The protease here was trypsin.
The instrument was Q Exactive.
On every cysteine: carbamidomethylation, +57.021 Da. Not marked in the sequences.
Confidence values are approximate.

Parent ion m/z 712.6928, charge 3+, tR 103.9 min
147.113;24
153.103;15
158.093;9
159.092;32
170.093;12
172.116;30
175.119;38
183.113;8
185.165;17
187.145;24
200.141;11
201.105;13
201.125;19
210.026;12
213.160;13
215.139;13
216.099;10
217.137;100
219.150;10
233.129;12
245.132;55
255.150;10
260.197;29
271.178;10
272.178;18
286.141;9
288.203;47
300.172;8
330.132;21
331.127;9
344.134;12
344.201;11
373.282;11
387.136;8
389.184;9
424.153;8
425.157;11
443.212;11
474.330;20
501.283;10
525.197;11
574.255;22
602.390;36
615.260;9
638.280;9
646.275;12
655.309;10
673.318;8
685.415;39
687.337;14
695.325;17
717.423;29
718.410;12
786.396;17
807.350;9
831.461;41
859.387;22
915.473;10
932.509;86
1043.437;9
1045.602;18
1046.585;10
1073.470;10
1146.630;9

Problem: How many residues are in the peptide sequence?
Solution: It contains 20 residues.

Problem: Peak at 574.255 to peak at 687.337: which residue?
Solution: The difference is 113.082, which corresponds to leucine or isoleucine (L/I), residue mass 113.084.

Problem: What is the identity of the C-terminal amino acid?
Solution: Residue: lysine (K).

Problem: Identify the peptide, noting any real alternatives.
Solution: MLVDDIGDMTITNDGATILK
Confidence: 0.99

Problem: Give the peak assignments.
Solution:
y1 147.113
y2 260.197
y3 373.282
y3++ 187.145
y4 474.330
y6 602.390
y7 717.423
y8 831.461
y9 932.509
y10 1045.602
y11 1146.630
b2 245.132
b3 344.201
b5 574.255
b6 687.337
b8 859.387
y9-NH3 915.473
b10-H2O 1073.470
a2 217.137
internal LV-CO 185.165
internal LV 213.160
internal TI 215.139
internal TN 216.099
internal DIG 286.141
internal VDD 330.132
internal TND 331.127
internal LVDD 443.212

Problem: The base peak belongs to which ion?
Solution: m/z 217.137 is due to a2, that is, the first 2 residues (ML), charge 1+, minus CO.

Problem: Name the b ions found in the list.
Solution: b2, b3, b5, b6 and b8.